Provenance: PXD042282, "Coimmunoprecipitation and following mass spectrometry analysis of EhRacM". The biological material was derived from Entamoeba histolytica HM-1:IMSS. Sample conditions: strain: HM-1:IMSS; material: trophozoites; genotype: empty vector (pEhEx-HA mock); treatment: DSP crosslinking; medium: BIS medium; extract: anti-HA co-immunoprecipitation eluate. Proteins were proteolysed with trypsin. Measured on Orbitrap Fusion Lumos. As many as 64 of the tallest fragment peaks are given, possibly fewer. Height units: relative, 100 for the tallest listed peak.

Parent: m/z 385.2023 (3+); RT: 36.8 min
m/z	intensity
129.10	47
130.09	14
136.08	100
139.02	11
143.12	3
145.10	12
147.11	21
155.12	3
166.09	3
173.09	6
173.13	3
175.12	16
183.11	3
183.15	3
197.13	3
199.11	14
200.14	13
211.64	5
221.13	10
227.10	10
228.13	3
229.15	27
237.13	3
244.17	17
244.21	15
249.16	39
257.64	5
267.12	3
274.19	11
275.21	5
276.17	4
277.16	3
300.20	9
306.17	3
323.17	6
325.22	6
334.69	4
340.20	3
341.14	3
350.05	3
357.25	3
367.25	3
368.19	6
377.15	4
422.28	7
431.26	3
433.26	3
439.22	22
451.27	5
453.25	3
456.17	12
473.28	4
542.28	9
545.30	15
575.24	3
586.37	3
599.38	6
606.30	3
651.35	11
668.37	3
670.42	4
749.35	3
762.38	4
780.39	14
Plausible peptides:
#1 YLPENDFKK	firm
Elemental formula: C54H80N12O16; Explained intensity: 49%; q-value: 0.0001; Protein match: Serine/threonine-protein phosphatase (EHI_147500, C4M6M6); Residues: 15-23; Residues the ladder does not order: Y1-L2, N5-D6
Fragment assignments: y(1)-18 129.10, y(1)-17 130.09, immonium Y 136.08, y(1) 147.11, y(3)^2 211.64, a(2) 249.16, y(2) 275.21, b(2) 277.16, internal-PEN 341.14, internal-NDF 377.15, y(3) 422.28, y(7)^2 439.22, internal-PEND 456.17, y(5) 651.35, y(6)-18 762.38, y(6) 780.39